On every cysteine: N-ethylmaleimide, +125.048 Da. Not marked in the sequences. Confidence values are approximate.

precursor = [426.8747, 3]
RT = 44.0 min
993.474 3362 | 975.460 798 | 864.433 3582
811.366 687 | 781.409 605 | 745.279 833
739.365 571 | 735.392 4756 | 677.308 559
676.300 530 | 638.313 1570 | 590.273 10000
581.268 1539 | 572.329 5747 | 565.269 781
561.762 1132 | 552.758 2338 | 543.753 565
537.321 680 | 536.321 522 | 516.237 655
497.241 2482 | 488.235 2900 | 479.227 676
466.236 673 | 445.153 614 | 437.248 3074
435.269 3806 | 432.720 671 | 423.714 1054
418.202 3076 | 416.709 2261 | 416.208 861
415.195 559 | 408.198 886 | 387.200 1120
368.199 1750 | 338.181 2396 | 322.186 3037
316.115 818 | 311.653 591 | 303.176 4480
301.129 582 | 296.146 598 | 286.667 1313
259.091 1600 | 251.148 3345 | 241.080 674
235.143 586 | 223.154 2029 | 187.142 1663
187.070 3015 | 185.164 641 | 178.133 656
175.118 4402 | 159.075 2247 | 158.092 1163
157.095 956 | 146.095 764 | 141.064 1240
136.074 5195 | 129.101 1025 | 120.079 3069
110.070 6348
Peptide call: VGEEEYHIFR
Confidence: 99%
Formula: C58H83N15O18
Theoretical neutral mass: 1277.6041 Da
Cleavages seen: 9 of 9
Measured neutral mass: 1277.602 Da
Order not shown by the fragments: none
Identified fragments: Imm-H 110.07 | Imm-F 120.08 | a2 129.10 | Imm-Y 136.07 | b2 157.10 | y1-NH3 158.09 | int(GE-CO) 159.08 | y1 175.12 | int(GE) 187.07 | int(HI-CO) 223.15 | int(EE-H2O) 241.08 | int(HI) 251.15 | int(EE) 259.09 | y4^2 286.67 | int(YH) 301.13 | int(GEE) 316.12 | y2 322.19 | y5^2 368.20 | y6-H2O^2 423.71 | y6^2 432.72 | y3 435.27 | int(GEEE) 445.15 | y7-H2O^2 488.24 | y7^2 497.24 | y8^2 561.76 | y4 572.33 | y9-H2O^2 581.27 | y9^2 590.27 | y5 735.39 | y6 864.43 | y7-H2O 975.46 | y7 993.47

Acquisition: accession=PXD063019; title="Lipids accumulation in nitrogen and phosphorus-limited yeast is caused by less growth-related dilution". Species listed for the study: Yarrowia lipolytica and Rhodotorula toruloides. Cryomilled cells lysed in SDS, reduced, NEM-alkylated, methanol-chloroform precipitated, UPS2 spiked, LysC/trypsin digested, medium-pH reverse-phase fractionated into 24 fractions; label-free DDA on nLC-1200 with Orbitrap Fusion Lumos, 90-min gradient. Recorded for this sample: strain: IFO0880; material: cells; method: label-free data-dependent acquisition, Orbitrap Fusion Lumos. Protein cleavage by trypsin. Dissociation method: HCD.